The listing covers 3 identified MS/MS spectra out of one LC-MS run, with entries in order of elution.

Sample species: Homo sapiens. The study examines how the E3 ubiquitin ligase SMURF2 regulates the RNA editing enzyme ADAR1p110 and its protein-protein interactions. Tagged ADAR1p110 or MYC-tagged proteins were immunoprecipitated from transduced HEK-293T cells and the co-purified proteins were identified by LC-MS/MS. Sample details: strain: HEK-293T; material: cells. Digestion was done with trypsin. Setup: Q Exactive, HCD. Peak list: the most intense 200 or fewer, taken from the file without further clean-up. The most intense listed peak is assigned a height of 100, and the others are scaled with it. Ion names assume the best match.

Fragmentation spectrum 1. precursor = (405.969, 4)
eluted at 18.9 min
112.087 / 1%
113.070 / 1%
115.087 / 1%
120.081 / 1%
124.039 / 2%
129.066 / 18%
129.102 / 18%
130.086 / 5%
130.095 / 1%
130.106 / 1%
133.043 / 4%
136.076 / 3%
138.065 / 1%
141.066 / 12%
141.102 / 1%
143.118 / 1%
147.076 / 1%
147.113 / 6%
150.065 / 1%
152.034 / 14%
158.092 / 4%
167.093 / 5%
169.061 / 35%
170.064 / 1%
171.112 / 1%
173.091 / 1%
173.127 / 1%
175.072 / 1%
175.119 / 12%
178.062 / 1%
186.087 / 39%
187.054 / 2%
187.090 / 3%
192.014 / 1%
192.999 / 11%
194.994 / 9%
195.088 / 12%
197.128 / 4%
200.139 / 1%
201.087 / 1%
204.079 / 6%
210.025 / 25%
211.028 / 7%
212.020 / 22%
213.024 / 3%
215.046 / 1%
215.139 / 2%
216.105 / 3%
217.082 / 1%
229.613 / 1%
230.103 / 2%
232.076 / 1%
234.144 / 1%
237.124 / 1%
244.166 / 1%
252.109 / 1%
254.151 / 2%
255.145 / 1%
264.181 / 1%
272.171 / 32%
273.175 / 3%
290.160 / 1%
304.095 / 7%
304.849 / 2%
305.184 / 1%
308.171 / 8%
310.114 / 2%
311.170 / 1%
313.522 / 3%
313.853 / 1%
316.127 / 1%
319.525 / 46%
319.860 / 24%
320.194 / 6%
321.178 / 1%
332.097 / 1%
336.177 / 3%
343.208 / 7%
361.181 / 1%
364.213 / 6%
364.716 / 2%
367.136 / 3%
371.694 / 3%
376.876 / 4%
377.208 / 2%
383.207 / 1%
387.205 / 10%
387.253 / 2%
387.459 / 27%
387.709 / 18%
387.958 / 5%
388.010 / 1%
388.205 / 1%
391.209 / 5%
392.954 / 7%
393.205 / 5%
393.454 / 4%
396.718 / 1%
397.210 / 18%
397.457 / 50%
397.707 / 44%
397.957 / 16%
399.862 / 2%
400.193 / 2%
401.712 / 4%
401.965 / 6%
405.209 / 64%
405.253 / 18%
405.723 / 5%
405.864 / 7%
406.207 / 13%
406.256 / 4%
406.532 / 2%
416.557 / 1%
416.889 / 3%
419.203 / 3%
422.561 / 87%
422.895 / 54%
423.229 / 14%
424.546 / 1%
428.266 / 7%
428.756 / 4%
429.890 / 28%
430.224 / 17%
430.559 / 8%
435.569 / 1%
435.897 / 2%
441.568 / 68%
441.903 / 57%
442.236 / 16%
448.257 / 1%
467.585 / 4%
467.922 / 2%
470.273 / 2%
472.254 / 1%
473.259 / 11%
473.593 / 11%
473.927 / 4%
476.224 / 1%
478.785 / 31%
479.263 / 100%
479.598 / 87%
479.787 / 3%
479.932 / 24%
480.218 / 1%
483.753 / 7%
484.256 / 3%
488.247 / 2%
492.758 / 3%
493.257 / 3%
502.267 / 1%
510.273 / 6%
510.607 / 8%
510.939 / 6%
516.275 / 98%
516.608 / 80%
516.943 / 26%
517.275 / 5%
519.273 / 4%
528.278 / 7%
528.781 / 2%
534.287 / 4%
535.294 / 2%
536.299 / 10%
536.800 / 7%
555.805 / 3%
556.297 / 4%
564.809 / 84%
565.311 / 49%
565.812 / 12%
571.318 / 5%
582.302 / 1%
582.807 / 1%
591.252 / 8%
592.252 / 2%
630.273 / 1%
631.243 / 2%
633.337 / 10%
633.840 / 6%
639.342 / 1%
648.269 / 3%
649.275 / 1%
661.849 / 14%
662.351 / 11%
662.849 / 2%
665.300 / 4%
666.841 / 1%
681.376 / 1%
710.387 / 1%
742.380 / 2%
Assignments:
* 112.087 = immonium R-NH3
* 143.118 = int(LG-CO)
* 158.092 = a2
* 167.093 = int(GH-CO)
* 169.061 = b2-NH3
* 170.064 = b2-NH3 iso1
* 171.112 = int(LG)
* 173.091 = int(EA-CO)
* 175.119 = y1
* 186.087 = b2
* 187.090 = b2 iso1
* 195.088 = int(GH)
* 201.087 = int(EA)
* 217.082 = int(DT)
* 252.109 = int(GHG)
* 255.145 = y2-NH3
* 272.171 = y2
* 273.175 = y2 iso1
* 308.171 = int(LGH)
* 310.114 = int(HGD)
* 319.525 = y8+++
* 319.860 = y8+++ iso1
* 320.194 = y8+++ iso2
* 343.208 = y3
* 364.213 = y6++
* 364.716 = y6++ iso1
* 367.136 = int(GHGD)
* 376.876 = y10+++
* 377.208 = y10+++ iso1
* 397.210 = int(VEAP)
* 401.712 = prec-NH3++++
* 401.965 = prec-NH3++++ iso1
* 422.561 = y11+++
* 422.895 = y11+++ iso1
* 423.229 = y11+++ iso2
* 428.266 = y7++
* 441.568 = y12+++
* 441.903 = y12+++ iso1
* 442.236 = y12+++ iso2
* 470.273 = y8-NH3++
* 472.254 = y4
* 476.224 = b5-NH3
* 478.785 = y8++
* 479.263 = y13+++
* 479.598 = y13+++ iso1
* 479.932 = y13+++ iso2
* 493.257 = b5
* 536.299 = y9++
* 536.800 = y9++ iso1
* 555.805 = y10-H2O++
* 556.297 = y10-NH3++
* 564.809 = y10++
* 565.311 = y10++ iso1
* 565.812 = y10++ iso2
* 571.318 = y5
* 633.337 = y11++
* 633.840 = y11++ iso1
* 648.269 = b7-NH3
* 649.275 = b7-NH3 iso1
* 661.849 = y12++
* 662.351 = y12++ iso1
* 662.849 = y12++ iso2
* 665.300 = b7
* 666.841 = b13-NH3++
* 710.387 = y6-NH3
Call: GQLGHGDTKRVEAPR
Estimated probability: 0.99

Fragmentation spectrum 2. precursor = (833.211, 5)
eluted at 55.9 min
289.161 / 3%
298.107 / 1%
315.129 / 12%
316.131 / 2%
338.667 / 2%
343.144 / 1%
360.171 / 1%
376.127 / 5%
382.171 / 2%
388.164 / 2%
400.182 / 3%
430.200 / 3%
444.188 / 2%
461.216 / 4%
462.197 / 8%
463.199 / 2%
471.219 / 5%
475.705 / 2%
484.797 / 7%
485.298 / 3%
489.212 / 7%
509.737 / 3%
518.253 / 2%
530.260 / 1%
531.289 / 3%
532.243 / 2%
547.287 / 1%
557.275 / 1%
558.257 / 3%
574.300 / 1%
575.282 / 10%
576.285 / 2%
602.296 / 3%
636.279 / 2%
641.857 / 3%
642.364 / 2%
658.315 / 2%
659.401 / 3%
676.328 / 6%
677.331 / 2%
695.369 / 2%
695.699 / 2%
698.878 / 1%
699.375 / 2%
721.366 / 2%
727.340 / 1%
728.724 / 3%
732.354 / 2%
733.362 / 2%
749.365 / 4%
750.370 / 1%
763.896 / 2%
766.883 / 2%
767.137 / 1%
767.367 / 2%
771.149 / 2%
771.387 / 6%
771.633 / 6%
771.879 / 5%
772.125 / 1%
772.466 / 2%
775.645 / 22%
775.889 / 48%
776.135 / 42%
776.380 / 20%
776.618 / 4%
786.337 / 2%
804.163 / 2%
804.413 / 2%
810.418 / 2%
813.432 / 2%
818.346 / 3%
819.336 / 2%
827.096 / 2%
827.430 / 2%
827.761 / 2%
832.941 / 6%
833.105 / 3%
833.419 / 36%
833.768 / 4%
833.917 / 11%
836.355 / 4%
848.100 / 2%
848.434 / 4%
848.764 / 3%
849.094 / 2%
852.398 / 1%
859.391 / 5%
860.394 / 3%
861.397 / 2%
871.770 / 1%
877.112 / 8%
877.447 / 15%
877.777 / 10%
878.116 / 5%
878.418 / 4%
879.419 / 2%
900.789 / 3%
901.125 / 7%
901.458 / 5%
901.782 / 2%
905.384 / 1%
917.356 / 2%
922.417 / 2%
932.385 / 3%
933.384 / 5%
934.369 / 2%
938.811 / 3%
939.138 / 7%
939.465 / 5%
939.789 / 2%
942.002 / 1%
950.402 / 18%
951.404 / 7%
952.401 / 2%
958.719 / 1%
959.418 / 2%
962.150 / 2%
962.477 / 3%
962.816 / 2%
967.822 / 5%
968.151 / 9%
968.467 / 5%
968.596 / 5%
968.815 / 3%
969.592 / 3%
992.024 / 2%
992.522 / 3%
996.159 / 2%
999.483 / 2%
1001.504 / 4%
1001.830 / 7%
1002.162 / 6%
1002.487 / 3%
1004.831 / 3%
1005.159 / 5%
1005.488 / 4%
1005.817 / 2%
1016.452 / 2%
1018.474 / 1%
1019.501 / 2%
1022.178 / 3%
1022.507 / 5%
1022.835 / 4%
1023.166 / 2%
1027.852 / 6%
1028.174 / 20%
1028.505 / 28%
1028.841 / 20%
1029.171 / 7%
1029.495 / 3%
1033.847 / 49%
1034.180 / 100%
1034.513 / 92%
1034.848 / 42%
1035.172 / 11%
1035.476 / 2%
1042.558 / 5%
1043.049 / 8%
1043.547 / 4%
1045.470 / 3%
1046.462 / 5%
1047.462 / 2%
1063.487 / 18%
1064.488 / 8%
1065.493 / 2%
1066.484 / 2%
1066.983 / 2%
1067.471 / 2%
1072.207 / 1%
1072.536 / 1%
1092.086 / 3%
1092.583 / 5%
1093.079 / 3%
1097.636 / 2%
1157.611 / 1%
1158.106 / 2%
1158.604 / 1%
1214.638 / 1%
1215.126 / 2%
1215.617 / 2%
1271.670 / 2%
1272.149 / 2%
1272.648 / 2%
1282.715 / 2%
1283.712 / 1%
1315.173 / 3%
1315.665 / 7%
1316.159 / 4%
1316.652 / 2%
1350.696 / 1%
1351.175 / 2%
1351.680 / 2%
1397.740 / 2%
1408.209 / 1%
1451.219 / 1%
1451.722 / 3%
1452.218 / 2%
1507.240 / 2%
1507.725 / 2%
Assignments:
* 289.161 = y2
* 298.107 = b3-NH3
* 315.129 = b3
* 316.131 = b3 iso1
* 376.127 = int(TC(cam)N)
* 388.164 = int(C(cam)NI)
* 400.182 = int(PTSN)
* 444.188 = b4-H2O
* 462.197 = b4
* 463.199 = b4 iso1
* 471.219 = int(PTSNA)
* 484.797 = y8++
* 485.298 = y8++ iso1
* 489.212 = int(LTC(cam)N)
* 531.289 = y4
* 547.287 = a5
* 557.275 = b5-H2O
* 558.257 = b5-NH3
* 575.282 = b5
* 576.285 = b5 iso1
* 641.857 = y11++
* 642.364 = y11++ iso1
* 658.315 = b6-H2O
* 676.328 = b6
* 677.331 = b6 iso1
* 695.369 = y18+++
* 695.699 = y18+++ iso1
* 698.878 = y12++
* 699.375 = y12++ iso1
* 804.413 = y14-NH3++
* 818.346 = b7-H2O
* 819.336 = b7-NH3
* 836.355 = b7
* 848.100 = y22+++
* 848.434 = y22+++ iso1
* 848.764 = y22+++ iso2
* 849.094 = y22+++ iso3
* 877.112 = y23+++
* 877.447 = y23+++ iso1
* 877.777 = y23+++ iso2
* 878.116 = y23+++ iso3
* 900.789 = y24+++
* 901.125 = y24+++ iso1
* 901.458 = y24+++ iso2
* 932.385 = b8-H2O
* 933.384 = b8-NH3
* 938.811 = y25+++
* 939.138 = y25+++ iso1
* 939.465 = y25+++ iso2
* 950.402 = b8
* 951.404 = b8 iso1
* 952.401 = b8 iso2
* 967.822 = y26+++
* 968.151 = y26+++ iso1
* 968.596 = y8
* 969.592 = y8 iso1
* 992.024 = y17++
* 992.522 = y17++ iso1
* 1001.504 = y27+++
* 1033.847 = y28+++
* 1034.180 = y28+++ iso1
* 1034.513 = y28+++ iso2
* 1034.848 = y28+++ iso3
* 1042.558 = y18++
* 1045.470 = b9-H2O
* 1046.462 = b9-NH3
* 1047.462 = b9-NH3 iso1
* 1063.487 = b9
* 1064.488 = b9 iso1
* 1065.493 = b9 iso2
* 1092.086 = y19++
* 1092.583 = y19++ iso1
* 1093.079 = y19++ iso2
* 1097.636 = y9
* 1157.611 = y20++
* 1158.106 = y20++ iso1
* 1158.604 = y20++ iso2
* 1214.638 = y21++
* 1282.715 = y11
* 1283.712 = y11 iso1
* 1315.173 = y23++
* 1315.665 = y23++ iso1
* 1316.159 = y23++ iso2
* 1316.652 = y23++ iso3
* 1350.696 = y24++
* 1451.219 = y26++
* 1451.722 = y26++ iso1
* 1452.218 = y26++ iso2
Call: NAEFLTC(cam)NIPTSNASNNMVTTEKVENGQEPVIKLENR
Estimated probability: 0.99

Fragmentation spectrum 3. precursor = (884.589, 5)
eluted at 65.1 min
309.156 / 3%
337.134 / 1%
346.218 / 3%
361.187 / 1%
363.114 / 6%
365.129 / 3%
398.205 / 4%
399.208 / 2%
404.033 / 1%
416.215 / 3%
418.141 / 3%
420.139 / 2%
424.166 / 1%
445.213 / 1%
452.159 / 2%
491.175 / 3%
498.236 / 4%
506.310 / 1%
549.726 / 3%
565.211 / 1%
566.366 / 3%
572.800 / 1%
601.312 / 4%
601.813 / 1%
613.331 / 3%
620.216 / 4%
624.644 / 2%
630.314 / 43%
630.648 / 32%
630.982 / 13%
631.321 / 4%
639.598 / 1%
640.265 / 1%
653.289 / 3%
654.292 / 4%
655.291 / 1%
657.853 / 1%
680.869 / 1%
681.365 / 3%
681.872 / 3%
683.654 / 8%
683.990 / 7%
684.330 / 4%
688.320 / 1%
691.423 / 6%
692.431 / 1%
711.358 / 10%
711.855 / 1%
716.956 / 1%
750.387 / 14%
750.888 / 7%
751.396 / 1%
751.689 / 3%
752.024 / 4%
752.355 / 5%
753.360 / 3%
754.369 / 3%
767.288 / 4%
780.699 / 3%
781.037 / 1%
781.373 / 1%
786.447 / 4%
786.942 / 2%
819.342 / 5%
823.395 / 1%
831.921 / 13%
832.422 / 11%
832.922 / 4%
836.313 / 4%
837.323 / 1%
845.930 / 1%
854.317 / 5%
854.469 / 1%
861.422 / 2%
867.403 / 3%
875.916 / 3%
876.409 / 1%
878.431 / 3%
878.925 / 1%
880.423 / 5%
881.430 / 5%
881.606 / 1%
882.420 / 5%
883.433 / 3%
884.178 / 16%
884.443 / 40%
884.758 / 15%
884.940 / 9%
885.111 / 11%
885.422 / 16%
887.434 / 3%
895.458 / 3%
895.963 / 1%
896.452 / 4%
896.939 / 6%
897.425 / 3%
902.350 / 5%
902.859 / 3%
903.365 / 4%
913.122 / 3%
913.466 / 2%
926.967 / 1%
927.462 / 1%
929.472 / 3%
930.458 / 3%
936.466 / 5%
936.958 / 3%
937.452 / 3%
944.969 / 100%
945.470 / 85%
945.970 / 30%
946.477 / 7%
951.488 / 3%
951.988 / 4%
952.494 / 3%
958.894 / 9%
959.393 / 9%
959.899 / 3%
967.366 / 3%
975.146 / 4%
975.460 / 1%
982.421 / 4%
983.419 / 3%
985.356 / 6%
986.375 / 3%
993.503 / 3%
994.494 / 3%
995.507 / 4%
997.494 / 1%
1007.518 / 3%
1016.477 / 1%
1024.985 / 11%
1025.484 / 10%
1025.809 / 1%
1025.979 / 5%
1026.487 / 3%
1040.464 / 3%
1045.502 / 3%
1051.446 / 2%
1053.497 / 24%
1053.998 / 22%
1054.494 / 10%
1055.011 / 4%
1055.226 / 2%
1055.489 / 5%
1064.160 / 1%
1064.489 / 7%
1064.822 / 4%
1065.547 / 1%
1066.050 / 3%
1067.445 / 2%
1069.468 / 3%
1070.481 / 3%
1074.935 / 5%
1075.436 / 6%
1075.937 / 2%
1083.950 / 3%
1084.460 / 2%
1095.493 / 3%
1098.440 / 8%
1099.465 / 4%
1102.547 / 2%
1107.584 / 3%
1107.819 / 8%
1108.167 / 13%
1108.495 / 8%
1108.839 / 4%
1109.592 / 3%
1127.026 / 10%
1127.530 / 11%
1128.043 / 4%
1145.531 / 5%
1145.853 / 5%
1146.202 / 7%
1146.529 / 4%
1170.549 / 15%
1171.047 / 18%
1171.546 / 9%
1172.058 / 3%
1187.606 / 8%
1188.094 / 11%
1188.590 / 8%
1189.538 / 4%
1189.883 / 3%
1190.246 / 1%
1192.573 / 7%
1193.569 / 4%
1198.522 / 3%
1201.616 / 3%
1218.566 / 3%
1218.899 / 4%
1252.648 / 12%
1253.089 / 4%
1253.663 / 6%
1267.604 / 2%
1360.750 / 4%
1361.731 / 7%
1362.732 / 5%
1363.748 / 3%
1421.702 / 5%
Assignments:
* 346.218 = y6++
* 363.114 = b3
* 365.129 = int(FGC(cam))
* 418.141 = int(C(cam)GAE)
* 420.139 = b4
* 452.159 = int(SFGC(cam))
* 491.175 = b5
* 506.310 = y4
* 572.800 = y10++
* 601.312 = y11++
* 601.813 = y11++ iso1
* 620.216 = b6
* 630.314 = y17+++
* 630.648 = y17+++ iso1
* 630.982 = y17+++ iso2
* 631.321 = y17+++ iso3
* 657.853 = y12++
* 683.654 = y18+++
* 683.990 = y18+++ iso1
* 684.330 = y18+++ iso2
* 691.423 = y6
* 692.431 = y6 iso1
* 750.387 = y14++
* 750.888 = y14++ iso1
* 751.396 = y14++ iso2
* 751.689 = y20+++
* 752.024 = y20+++ iso1
* 752.355 = y20+++ iso2
* 767.288 = b7
* 780.699 = y21+++
* 781.037 = y21+++ iso1
* 781.373 = y21+++ iso2
* 823.395 = y15-NH3++
* 831.921 = y15++
* 832.422 = y15++ iso1
* 832.922 = y15++ iso2
* 836.313 = b8-H2O
* 837.323 = b8-H2O iso1
* 854.317 = b8
* 887.434 = y16-H2O++
* 896.452 = y16++
* 902.350 = b16++
* 902.859 = b16++ iso1
* 903.365 = b16++ iso2
* 936.466 = y17-NH3++
* 944.969 = y17++
* 945.470 = y17++ iso1
* 945.970 = y17++ iso2
* 946.477 = y17++ iso3
* 958.894 = b17++
* 959.393 = b17++ iso1
* 959.899 = b17++ iso2
* 967.366 = b9-H2O
* 985.356 = b9
* 1007.518 = y9
* 1016.477 = y18-NH3++
* 1024.985 = y18++
* 1025.484 = y18++ iso1
* 1025.979 = y18++ iso2
* 1026.487 = y18++ iso3
* 1053.497 = y19++
* 1053.998 = y19++ iso1
* 1054.494 = y19++ iso2
* 1064.160 = y28+++
* 1074.935 = b19-H2O++
* 1075.436 = b19-H2O++ iso1
* 1075.937 = b19-H2O++ iso2
* 1083.950 = b19++
* 1084.460 = b19++ iso1
* 1098.440 = b10
* 1107.819 = y29+++
* 1127.026 = y20++
* 1127.530 = y20++ iso1
* 1145.531 = y30+++
* 1170.549 = y21++
* 1171.047 = y21++ iso1
* 1171.546 = y21++ iso2
* 1172.058 = y21++ iso3
* 1201.616 = y11
Call: MAC(cam)GAEFSMIMDC(cam)KGNLYSFGC(cam)PEYGQLGHNSDGKFIAR
Estimated probability: 0.99